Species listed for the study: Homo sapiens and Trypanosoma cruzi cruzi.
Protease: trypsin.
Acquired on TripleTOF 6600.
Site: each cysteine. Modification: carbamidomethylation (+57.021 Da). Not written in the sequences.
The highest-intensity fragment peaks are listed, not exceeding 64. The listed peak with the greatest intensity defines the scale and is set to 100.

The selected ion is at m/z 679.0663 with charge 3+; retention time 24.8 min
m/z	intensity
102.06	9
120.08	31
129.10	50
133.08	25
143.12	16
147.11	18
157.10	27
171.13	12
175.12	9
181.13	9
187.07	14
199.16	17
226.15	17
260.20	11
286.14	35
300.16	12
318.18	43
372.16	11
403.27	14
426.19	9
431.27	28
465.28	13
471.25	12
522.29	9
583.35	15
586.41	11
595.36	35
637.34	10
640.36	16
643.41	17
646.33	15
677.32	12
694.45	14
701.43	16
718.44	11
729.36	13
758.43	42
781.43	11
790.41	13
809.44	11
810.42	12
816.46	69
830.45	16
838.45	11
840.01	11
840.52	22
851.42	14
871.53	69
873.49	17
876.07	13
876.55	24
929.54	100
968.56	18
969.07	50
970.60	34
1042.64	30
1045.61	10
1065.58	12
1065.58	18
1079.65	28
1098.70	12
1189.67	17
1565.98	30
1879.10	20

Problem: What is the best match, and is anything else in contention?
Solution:
* VGEANPKLQKVLDALQAIK 99%

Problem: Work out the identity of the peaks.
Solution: 102.06 [E immonium], 129.10 [a2], 147.11 [y1], 157.10 [b2], 286.14 [b3], 643.41 [y6], 694.45 [internal PKLQKV], 758.43 [y7], 809.44 [b8], 840.01 [y15++], 871.53 [y8], 968.56 [y18++], 970.60 [y9], 1098.70 [y10], 1879.10 [y17]

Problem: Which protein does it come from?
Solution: Carbonic anhydrase 1 (CA1, P00915, Homo sapiens), residues 151 to 169.

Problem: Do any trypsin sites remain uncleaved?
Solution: 2, after K7 and K10.

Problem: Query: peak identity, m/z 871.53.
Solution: That peak, m/z 871.53, is y8: the last 8 residues (LDALQAIK), charge 1+.